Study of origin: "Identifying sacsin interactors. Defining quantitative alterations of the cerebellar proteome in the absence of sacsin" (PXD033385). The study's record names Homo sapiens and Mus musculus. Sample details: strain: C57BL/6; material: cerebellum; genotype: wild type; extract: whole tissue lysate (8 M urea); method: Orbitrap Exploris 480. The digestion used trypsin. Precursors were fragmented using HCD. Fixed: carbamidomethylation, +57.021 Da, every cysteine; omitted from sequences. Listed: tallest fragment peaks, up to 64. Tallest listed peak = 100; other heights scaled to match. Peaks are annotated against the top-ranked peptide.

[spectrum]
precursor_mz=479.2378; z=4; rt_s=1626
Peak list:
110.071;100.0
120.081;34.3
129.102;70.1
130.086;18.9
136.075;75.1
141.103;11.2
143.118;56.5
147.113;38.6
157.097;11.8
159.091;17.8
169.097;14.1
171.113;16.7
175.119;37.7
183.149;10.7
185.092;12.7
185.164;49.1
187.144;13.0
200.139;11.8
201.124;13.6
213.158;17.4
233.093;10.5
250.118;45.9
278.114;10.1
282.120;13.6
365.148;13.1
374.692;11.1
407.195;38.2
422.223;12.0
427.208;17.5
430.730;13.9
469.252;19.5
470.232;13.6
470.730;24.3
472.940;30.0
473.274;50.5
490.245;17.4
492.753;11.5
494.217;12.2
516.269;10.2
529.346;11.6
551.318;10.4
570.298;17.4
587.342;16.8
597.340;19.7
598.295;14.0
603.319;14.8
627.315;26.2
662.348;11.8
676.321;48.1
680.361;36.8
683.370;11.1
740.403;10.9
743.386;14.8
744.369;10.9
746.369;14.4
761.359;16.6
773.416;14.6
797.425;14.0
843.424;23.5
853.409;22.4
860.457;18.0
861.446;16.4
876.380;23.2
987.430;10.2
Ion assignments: 110.071 is Imm-H | 129.102 is y1-H2O | 130.086 is y1-NH3 | 136.075 is Imm-Y | 143.118 is a2 | 147.113 is y1 | 171.113 is b2 | 469.252 is y4 | 494.217 is y8-NH3^2+ | 570.298 is b5 | 598.295 is y5 | 761.359 is y6 | 797.425 is b7 | 876.380 is y7
Match: AVNREINLQDYEGHQK
Chance of being right: 90%
Close rivals: nothing close
Mods: none | Formula: C81H128N26O28 | Calculated mass: 1912.9391 Da | Intensity explained: 34% | Bond coverage: 8 of 15 | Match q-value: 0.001 | Measured neutral mass: 1912.922 Da | Order not fixed by the main ion series: A1-V2, N3-E5, I6-N7, L8-Q9, G13-Q15